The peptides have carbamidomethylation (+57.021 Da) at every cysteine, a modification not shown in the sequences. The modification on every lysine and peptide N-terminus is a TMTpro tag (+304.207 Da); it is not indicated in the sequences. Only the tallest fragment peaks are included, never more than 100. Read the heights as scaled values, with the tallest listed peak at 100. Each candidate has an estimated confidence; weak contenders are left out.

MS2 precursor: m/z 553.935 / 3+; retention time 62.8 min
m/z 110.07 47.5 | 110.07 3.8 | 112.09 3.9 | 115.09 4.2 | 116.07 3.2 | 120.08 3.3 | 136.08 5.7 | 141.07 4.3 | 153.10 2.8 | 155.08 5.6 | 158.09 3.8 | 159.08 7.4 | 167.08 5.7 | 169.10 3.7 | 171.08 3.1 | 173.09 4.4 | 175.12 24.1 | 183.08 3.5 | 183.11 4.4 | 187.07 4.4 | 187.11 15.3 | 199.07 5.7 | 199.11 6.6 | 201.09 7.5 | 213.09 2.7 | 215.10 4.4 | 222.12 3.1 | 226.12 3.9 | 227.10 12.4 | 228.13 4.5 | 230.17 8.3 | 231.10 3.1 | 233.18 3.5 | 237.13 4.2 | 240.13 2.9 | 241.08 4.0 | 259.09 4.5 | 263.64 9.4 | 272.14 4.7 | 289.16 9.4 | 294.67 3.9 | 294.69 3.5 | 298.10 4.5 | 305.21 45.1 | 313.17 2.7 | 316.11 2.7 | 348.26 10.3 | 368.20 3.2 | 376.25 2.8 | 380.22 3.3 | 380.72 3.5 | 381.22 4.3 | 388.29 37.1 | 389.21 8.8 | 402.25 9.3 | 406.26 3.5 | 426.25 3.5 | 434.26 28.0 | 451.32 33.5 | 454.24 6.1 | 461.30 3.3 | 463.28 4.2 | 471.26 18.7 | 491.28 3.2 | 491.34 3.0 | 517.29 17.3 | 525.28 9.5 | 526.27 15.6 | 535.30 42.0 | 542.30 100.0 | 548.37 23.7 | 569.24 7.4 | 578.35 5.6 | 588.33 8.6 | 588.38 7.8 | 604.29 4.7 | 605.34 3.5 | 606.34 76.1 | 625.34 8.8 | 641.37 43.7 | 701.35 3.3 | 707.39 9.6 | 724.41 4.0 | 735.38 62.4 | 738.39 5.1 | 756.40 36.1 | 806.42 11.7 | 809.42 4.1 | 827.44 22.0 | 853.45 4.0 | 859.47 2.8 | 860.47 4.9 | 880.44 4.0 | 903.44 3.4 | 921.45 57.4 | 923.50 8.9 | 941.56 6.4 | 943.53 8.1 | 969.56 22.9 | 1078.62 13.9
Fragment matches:
- y1, 175.12
- y2, 289.16
- y3, 402.25
- y4, 569.24
- b1, 434.26
- b2, 535.30
- b3, 606.34
- b4, 735.38
- b5, 806.42
- b6, 921.45
- y1-NH3, 158.09
- y2-NH3, 272.14
- y4-H3PO4, 471.26
- y5-H3PO4, 542.30
- y6-H3PO4, 641.37
- y7-H3PO4, 756.40
- y8-H3PO4, 827.44
- b2-H2O, 517.29
- b3-H2O, 588.33
- b6-H2O, 903.44
- a1, 406.26
- a3, 578.35
- a4, 707.39
- int. TA-H2O, 155.08
- int. AD-CO, 159.08
- int. TA, 173.09
- int. AE-H2O, 183.08
- int. AD, 187.07
- int. DV-CO, 187.11
- int. AE, 201.09
- int. DV, 215.10
- int. LN, 228.13
- int. EAD-H2O, 298.10
- int. EAD, 316.11
- R-NH3 immonium, 112.09
- cleaved tag, 305.21
Proposed peptide: ETAEADVAS[Phospho]LNR [99%]
Molecular formula: C59[13C]7H112N17[15N]2O28P | Matched intensity: 60% | Neutral mass: 1658.783 Da

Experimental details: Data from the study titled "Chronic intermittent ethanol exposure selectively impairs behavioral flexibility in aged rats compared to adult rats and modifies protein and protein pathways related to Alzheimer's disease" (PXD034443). This sample is of Rattus norvegicus origin. Experimental condition: material: hippocampus; time: aged (70 weeks old at start); extract: phosphopeptide enrichment; tmt mix: ethanol gavage and water gavage rats; fraction: 11. Digestion enzyme: trypsin. The instrument was Q Exactive HF.